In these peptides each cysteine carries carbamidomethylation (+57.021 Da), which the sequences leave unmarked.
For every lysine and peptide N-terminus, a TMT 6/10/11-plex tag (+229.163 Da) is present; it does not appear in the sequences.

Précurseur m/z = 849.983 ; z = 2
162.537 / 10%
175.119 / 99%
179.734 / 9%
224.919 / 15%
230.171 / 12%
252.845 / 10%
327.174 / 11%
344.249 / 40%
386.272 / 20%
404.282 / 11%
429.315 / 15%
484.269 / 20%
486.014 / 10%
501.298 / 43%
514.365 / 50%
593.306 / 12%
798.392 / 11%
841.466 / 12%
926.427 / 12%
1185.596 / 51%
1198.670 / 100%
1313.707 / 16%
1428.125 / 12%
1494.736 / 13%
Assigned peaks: 175.12 y1 +R, 514.37 y4 +ILL, 1198.67 y10, 1313.71 y11 +D, 386.27 b1 +R, 501.30 b2 +D, 1185.60 b8, 593.31 b8²⁺, 484.27 b2-NH3, 841.47 precursor-NH3²⁺, 230.17 intact tag
Proposed peptide: RDPSEEIEILLR
Certainty: 0.90
Elemental formula: C71[13C]4H128N19[15N]O24
Calculated monoisotopic mass: 1697.9515 Da
Neutral mass: 1697.951 Da
Residues the ladder does not order: P3-E8

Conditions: The sample is from Homo sapiens. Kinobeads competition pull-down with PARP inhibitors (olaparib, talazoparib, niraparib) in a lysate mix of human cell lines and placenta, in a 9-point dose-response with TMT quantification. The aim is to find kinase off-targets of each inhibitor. Proteolysis was carried out with trypsin.